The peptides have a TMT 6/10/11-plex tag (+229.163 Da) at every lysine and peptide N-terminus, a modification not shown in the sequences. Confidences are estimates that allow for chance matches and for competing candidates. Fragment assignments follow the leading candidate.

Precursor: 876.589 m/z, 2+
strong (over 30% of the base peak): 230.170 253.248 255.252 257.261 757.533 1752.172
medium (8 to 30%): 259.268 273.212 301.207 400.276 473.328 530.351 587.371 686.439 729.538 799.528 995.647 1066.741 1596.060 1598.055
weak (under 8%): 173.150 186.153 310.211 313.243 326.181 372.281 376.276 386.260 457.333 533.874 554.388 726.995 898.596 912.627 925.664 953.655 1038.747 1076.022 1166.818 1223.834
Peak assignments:
- intact tag, 230.170
- a1, 273.212
- b1, 301.207
- int(PVL), 310.211
- a2, 372.281
- y1, 376.276
- b2, 400.276
- y2, 473.328
- y3, 530.351
- b6²⁺, 533.874
- int(VKP), 554.388
- y4, 587.371
- y5, 686.439
- a3, 729.538
- b3, 757.533
- y6, 799.528
- y7, 898.596
- a5, 925.664
- b5, 953.655
- y8, 995.647
- a6, 1038.747
- b6, 1066.741
- prec, 1752.172
Best hit: AVKPVLVGGPK, 50%; else AVKPVIVGGPK, 50%
Observed mass: 1751.163 Da

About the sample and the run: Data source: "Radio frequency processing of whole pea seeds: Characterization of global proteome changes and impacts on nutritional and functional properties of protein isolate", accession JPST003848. Sample source (organism): Lathyrus oleraceus subsp. oleraceus. Enzyme: trypsin. The peptides were measured on Q Exactive.